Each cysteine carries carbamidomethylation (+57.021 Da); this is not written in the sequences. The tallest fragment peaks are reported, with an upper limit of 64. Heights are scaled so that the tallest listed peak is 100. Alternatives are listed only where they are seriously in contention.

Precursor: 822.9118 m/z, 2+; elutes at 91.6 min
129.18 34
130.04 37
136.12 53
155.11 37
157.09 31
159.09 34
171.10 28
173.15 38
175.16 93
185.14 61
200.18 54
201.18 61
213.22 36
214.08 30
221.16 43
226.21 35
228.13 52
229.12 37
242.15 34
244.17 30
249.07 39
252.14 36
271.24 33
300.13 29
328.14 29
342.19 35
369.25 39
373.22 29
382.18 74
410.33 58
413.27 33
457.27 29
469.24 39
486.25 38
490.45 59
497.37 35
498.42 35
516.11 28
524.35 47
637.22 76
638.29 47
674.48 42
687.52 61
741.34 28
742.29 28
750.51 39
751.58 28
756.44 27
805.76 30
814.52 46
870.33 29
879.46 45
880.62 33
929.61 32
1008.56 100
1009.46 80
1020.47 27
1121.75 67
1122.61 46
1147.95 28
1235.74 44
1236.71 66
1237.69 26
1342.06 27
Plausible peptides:
1. GSQHNLEEIFAMLR: 0.99
Elemental formula: C71H113N21O22S; Error: +0.0 ppm; Intensity explained: 28%; Taxon: Mycolicibacterium smegmatis; Observed mass: 1643.809 Da
Annotated peaks: 175.16 -> y1; 410.33 -> b4; 490.45 -> y4; 524.35 -> b5; 637.22 -> b6 or y5; 750.51 -> y6; 879.46 -> y7; 1008.56 -> y8; 1009.46 -> y8 iso1; 1121.75 -> y9; 1122.61 -> y9 iso1; 1235.74 -> y10

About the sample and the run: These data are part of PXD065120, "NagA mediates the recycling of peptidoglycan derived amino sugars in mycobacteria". Sample origin: Mycolicibacterium smegmatis. Sample details: material: whole cells; medium: Middlebrook 7H9; time: mid-exponential phase (OD600 0.8); genotype: wild type. Proteolysis was carried out with trypsin. The instrument used was Orbitrap Fusion. Expect fragment mass errors of up to 0.5 m/z.